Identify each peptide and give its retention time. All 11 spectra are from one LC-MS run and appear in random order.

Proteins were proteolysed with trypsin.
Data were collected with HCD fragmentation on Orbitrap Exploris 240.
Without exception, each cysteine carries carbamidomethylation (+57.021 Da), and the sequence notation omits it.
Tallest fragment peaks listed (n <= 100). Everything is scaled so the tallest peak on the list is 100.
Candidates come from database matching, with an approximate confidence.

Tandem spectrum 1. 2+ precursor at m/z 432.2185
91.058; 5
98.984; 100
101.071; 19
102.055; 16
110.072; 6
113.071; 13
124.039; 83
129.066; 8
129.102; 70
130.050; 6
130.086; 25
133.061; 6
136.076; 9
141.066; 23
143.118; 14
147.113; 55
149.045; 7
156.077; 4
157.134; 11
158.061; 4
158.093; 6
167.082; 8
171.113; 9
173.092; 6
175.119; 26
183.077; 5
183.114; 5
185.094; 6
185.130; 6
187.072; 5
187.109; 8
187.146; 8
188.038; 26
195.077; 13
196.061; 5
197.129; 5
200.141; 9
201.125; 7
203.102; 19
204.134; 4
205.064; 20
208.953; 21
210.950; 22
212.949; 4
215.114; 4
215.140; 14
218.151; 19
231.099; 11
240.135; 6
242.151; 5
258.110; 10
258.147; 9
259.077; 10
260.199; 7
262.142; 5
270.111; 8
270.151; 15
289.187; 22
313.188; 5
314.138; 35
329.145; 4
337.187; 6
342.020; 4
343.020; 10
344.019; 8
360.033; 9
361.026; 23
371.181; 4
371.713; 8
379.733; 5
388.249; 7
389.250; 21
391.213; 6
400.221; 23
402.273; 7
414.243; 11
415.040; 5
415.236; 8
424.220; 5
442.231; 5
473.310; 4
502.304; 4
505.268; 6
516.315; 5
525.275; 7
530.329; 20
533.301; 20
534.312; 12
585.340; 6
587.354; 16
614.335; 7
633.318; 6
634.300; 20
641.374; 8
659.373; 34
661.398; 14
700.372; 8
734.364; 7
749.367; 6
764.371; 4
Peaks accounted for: [(147.113, "y1"), (218.151, "y2"), (289.187, "y3"), (402.273, "y4"), (473.310, "y5"), (530.329, "y6"), (659.373, "y7"), (205.064, "b2"), (129.102, "y1-18"), (130.086, "y1-17"), (200.141, "y2-18"), (201.125, "y2-17"), (141.066, "b2-64"), (400.221, "p-64(2+)"), (102.055, "imm(E)")]
Rank 1: GM(ox)EGAIAAK - confident, 99%
Elution time: 8.8 minutes

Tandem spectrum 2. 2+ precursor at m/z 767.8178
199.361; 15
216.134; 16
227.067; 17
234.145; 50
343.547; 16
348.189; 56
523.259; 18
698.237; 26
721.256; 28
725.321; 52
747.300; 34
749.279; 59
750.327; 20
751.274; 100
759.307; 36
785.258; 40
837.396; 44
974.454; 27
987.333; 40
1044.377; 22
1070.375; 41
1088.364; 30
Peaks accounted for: [(234.145, "y2"), (348.189, "y3"), (837.396, "y8"), (974.454, "y9"), (698.237, "b6"), (785.258, "b7"), (987.333, "b9"), (1088.364, "b10"), (216.134, "y2-18"), (227.067, "b2-18"), (1070.375, "b10-18"), (759.307, "p-17(2+)")]
Rank 1: (ac)-SDDNSHSSDTVNSK - confident, 99%
Elution time: 6.9 minutes

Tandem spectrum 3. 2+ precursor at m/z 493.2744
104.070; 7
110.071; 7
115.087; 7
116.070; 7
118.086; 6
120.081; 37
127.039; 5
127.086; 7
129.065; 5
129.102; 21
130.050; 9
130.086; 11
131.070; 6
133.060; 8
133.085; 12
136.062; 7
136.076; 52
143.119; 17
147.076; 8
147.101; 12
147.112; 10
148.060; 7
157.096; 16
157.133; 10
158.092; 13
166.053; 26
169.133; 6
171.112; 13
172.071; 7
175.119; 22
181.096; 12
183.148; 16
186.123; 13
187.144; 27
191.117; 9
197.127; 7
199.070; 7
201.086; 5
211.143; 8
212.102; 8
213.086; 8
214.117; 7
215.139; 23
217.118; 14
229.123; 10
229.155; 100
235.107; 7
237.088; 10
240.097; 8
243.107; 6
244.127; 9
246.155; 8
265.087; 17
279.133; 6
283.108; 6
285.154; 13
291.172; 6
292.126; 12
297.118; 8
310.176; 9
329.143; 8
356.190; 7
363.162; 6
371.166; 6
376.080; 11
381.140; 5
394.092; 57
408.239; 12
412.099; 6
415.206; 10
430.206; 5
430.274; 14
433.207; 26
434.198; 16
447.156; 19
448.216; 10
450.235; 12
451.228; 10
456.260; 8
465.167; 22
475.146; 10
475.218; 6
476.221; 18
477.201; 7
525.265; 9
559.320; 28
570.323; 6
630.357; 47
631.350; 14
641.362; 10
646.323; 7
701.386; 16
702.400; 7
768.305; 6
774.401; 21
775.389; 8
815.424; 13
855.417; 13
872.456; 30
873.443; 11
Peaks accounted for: [(175.119, "y1"), (246.155, "y2"), (430.274, "y4"), (559.320, "y5"), (630.357, "y6"), (701.386, "y7"), (815.424, "y8"), (872.456, "y9"), (171.112, "b2"), (285.154, "b3"), (356.190, "b4"), (158.092, "y1-17"), (855.417, "y9-17"), (143.119, "a2")]
Rank 1: LGNAAEAIAR - confident, 99%
Elution time: 16.2 minutes

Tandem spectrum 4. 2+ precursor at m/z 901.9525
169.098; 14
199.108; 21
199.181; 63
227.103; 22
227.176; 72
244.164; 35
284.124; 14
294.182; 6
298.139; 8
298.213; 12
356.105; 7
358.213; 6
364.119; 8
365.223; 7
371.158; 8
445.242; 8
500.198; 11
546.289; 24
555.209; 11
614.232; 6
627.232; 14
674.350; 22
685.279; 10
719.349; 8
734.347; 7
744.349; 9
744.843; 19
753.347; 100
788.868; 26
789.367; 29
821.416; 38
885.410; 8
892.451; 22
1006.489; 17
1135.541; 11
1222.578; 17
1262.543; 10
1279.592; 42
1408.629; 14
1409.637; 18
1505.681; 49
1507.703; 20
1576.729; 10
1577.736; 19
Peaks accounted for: [(244.164, "y2"), (358.213, "y3"), (445.242, "y4"), (546.289, "y5"), (674.350, "y6"), (821.416, "y7"), (892.451, "y8"), (1006.489, "y9"), (1135.541, "y10"), (1222.578, "y11"), (1279.592, "y12"), (1408.629, "y13"), (1505.681, "y14"), (753.347, "y14(2+)"), (1576.729, "y15"), (788.868, "y15(2+)"), (227.176, "b2"), (298.213, "b3"), (744.349, "y14-18(2+)"), (744.843, "y14-17(2+)"), (199.181, "a2"), (169.098, "int AP"), (199.108, "int PE-28"), (227.103, "int PE"), (284.124, "int PEG"), (298.139, "int APE"), (371.158, "int PEGS"), (500.198, "int PEGSE"), (789.367, "y15(2+) isotope"), (1409.637, "y13 isotope"), (1577.736, "y15 isotope")]
Rank 1: IIAPEGSENAFQTSNPK - confident, 99%
Elution time: 22.1 minutes

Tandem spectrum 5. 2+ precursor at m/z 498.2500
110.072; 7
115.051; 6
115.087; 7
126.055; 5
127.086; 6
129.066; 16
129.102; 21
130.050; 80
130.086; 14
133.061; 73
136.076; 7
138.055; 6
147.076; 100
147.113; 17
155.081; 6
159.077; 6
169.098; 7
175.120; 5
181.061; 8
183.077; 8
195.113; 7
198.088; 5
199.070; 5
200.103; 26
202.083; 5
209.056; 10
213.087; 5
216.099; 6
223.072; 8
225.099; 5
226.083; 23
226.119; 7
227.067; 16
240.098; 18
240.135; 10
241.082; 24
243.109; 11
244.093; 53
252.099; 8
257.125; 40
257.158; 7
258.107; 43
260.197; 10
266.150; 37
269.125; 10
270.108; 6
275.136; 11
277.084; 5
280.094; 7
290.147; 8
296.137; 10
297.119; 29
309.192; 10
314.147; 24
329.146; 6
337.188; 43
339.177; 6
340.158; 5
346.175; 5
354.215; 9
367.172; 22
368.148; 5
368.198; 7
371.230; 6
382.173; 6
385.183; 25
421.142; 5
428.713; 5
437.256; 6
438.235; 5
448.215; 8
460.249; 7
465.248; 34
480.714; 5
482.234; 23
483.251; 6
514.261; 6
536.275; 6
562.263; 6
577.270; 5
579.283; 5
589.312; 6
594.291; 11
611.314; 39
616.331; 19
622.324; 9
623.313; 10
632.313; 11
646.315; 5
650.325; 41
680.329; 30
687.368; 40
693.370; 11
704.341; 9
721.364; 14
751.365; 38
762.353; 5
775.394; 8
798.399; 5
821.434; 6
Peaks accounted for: [(147.076, "y1"), (275.136, "y2"), (346.175, "y3"), (514.261, "y5"), (611.314, "y6"), (243.109, "b2"), (314.147, "b3"), (385.183, "b4"), (482.234, "b5"), (579.283, "b6"), (650.325, "b7"), (721.364, "b8"), (129.066, "y1-18"), (130.050, "y1-17"), (257.125, "y2-18"), (258.107, "y2-17"), (329.146, "y3-17"), (594.291, "y6-17"), (225.099, "b2-18"), (226.083, "b2-17"), (296.137, "b3-18"), (297.119, "b3-17"), (367.172, "b4-18"), (562.263, "b6-17"), (632.313, "b7-18"), (704.341, "b8-17"), (693.370, "a8"), (240.135, "int AAP"), (266.150, "int APP"), (337.188, "int AAPP"), (465.248, "int PPAAQ")]
Rank 1: QNAAPPAAQQ - confident, 99%
Elution time: 9.0 minutes

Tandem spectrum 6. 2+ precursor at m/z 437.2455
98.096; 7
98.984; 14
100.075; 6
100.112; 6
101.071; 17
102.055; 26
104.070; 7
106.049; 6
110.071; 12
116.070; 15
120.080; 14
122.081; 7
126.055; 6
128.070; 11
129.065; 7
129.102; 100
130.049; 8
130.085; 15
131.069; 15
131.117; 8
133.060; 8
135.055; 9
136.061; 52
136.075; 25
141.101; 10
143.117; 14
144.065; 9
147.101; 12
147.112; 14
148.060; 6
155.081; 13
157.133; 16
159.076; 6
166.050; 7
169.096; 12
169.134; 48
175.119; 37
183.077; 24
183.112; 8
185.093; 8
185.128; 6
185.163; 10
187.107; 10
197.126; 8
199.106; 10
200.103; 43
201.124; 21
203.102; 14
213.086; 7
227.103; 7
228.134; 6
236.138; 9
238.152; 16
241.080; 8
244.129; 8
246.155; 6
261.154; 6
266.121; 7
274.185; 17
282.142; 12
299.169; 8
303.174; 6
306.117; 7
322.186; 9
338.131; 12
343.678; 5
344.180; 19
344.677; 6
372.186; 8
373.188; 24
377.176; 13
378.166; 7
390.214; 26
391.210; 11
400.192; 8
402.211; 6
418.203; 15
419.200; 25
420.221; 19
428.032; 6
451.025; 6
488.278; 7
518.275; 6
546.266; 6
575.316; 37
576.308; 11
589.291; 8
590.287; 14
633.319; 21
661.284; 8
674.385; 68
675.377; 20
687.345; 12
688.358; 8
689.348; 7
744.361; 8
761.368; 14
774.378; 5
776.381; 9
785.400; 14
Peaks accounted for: [(175.119, "y1"), (246.155, "y2"), (488.278, "y4"), (575.316, "y5"), (674.385, "y6"), (200.103, "b2"), (299.169, "b3"), (183.077, "b2-17"), (282.142, "b3-17"), (101.071, "imm(Q)"), (102.055, "imm(E)")]
Rank 1: AQVSELAR - confident, 98%
Elution time: 13.4 minutes

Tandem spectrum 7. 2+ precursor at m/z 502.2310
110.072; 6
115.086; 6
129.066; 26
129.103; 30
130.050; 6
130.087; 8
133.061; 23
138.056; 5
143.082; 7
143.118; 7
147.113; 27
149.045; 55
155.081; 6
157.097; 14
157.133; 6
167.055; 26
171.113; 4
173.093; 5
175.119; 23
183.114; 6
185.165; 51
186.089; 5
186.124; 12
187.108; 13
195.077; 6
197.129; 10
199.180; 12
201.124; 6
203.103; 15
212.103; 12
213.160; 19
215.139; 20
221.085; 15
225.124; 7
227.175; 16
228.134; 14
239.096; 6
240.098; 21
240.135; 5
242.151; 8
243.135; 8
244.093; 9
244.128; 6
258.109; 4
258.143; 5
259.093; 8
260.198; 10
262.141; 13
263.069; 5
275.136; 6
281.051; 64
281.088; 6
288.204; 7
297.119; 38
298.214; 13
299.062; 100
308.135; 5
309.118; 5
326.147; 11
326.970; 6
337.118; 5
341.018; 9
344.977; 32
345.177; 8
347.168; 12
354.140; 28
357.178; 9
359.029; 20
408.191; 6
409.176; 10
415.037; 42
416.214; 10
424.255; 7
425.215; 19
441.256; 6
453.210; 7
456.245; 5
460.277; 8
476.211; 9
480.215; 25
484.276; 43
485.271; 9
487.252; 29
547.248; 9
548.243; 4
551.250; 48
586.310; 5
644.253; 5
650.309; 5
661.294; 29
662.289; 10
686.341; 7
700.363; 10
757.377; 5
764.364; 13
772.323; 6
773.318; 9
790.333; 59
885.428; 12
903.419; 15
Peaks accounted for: [(147.113, "y1"), (262.141, "y2"), (409.176, "y3"), (480.215, "y4"), (551.250, "y5"), (764.364, "y8"), (240.098, "b2"), (297.119, "b3"), (354.140, "b4"), (453.210, "b5"), (129.103, "y1-18"), (130.087, "y1-17"), (244.128, "y2-18"), (345.177, "y3-64"), (416.214, "y4-64"), (487.252, "y5-64"), (700.363, "y8-64"), (337.118, "b4-17"), (212.103, "a2"), (326.147, "a4"), (425.215, "a5")]
Rank 1: (pyro)-QQGGVAAM(ox)DK - confident, 99%
Looks chimeric with: VLENAEGDR/2 at m/z 501.74, with y1 175.119, b2 213.160, y3 347.168, b4 456.245, y4 476.211, y5 547.248, y6 661.294, y7 790.333, y8 903.419
Elution time: 9.7 minutes

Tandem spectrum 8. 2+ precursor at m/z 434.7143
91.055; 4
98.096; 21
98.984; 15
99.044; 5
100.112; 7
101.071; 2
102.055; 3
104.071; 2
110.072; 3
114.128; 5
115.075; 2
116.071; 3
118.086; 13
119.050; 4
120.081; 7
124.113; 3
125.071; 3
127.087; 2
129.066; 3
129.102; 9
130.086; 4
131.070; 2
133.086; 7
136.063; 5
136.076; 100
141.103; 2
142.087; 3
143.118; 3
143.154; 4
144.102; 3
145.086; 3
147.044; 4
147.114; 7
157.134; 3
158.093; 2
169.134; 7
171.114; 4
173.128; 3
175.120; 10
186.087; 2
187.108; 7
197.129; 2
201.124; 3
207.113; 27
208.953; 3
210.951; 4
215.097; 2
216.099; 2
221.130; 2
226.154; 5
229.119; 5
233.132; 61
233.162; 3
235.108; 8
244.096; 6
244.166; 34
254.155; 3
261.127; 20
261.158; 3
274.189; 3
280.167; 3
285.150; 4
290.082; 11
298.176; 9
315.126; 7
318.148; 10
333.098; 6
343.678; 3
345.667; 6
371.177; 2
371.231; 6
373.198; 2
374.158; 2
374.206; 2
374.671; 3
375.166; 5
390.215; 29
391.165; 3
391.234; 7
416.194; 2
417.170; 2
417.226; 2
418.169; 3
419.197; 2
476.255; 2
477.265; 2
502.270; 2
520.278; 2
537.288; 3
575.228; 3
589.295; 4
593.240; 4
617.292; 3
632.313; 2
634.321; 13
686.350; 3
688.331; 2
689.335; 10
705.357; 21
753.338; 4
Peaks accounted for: [(147.114, "y1"), (244.166, "y2"), (391.234, "y3"), (520.278, "y4"), (634.321, "y5"), (705.357, "y6"), (235.108, "b2"), (129.102, "y1-18"), (130.086, "y1-17"), (226.154, "y2-18"), (374.206, "y3-17"), (502.270, "y4-18"), (617.292, "y5-17"), (688.331, "y6-17"), (207.113, "a2"), (391.165, "int NEF"), (102.055, "imm(E)"), (120.081, "imm(F)"), (136.076, "imm(Y)")]
Rank 1: YANEFPK - confident, 99%
Elution time: 16.7 minutes

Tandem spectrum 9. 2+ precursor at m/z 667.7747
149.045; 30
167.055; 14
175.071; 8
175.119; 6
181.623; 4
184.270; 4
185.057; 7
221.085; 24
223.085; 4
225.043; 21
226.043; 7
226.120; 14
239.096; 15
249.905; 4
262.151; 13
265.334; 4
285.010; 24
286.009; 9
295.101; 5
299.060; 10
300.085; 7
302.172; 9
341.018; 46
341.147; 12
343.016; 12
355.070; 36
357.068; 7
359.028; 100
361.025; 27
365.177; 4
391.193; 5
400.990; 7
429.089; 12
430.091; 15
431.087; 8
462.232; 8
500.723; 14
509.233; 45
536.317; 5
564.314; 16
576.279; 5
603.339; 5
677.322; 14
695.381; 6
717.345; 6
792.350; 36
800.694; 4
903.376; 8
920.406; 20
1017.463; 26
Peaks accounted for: [(175.119, "y1"), (262.151, "y2"), (391.193, "y3"), (462.232, "y4"), (576.279, "y5"), (677.322, "y6"), (792.350, "y7"), (920.406, "y8"), (1017.463, "y9"), (509.233, "y9(2+)"), (903.376, "y8-17"), (500.723, "y9-17(2+)"), (185.057, "b2-18"), (300.085, "b3-18"), (175.071, "a2"), (341.147, "int DPQ")]
Rank 1: DSDPQDTNAESR - confident, 99%
Elution time: 7.7 minutes

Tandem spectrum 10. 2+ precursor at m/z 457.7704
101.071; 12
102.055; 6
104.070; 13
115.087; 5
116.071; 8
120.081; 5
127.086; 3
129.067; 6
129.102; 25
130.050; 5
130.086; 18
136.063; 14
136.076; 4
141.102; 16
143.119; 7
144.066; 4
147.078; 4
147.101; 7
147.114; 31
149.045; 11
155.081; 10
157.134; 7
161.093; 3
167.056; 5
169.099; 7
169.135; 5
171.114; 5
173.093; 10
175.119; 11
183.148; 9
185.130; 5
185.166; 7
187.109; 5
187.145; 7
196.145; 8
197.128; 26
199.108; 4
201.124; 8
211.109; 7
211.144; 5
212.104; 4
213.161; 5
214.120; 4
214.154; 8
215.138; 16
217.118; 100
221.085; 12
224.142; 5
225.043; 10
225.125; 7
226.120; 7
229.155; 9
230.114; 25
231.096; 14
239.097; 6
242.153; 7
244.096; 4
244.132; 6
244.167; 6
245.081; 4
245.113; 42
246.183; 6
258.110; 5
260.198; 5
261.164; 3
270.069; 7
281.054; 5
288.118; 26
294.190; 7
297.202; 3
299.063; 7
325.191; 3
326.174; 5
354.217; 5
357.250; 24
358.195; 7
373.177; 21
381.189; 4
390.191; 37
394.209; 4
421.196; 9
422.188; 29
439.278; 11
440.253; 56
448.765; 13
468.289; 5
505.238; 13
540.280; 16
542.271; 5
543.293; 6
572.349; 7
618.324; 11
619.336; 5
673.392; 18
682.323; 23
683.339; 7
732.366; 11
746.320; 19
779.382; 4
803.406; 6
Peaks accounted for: [(147.114, "y1"), (260.198, "y2"), (357.250, "y3"), (572.349, "y5"), (673.392, "y6"), (242.153, "b2"), (129.102, "y1-18"), (130.086, "y1-17"), (468.289, "y4-17"), (224.142, "b2-18"), (225.125, "b2-17"), (325.191, "b3-18"), (326.174, "b3-17"), (540.280, "b5-18"), (101.071, "a1"), (214.154, "a2"), (448.765, "p-18(2+)")]
Rank 1: QLTSQPIK - confident, 99%
Elution time: 12.4 minutes

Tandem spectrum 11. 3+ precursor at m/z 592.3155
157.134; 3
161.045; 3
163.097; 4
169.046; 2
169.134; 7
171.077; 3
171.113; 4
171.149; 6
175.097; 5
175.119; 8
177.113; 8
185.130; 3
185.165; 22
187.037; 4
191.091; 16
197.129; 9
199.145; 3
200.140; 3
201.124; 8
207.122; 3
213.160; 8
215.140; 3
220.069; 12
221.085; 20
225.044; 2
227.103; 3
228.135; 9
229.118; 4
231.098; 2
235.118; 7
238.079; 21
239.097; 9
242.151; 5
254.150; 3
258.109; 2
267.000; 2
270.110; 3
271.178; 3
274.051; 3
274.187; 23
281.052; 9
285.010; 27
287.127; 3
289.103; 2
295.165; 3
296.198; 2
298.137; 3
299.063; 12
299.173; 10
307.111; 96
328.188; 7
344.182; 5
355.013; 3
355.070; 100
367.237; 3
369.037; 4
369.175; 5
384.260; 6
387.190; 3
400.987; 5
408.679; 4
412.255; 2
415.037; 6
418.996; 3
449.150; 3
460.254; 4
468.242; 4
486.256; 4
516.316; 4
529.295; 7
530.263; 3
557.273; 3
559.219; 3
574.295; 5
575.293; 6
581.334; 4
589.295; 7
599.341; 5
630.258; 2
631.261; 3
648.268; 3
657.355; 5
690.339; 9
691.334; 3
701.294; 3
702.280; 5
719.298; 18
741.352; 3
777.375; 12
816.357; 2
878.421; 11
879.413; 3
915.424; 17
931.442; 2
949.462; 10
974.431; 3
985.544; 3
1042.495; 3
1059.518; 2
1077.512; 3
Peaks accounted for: [(175.119, "y1"), (274.187, "y2"), (460.254, "y4"), (589.295, "y5"), (690.339, "y6"), (777.375, "y7"), (878.421, "y8"), (949.462, "y9"), (1077.512, "y10"), (213.160, "b2"), (328.188, "b3"), (599.341, "b6"), (931.442, "y9-18"), (1059.518, "y10-18"), (530.263, "y10-18(2+)"), (581.334, "b6-18"), (185.165, "a2")]
Rank 1: LVDLSAVQATSTEADVR - probable, 90%
Elution time: 28.2 minutes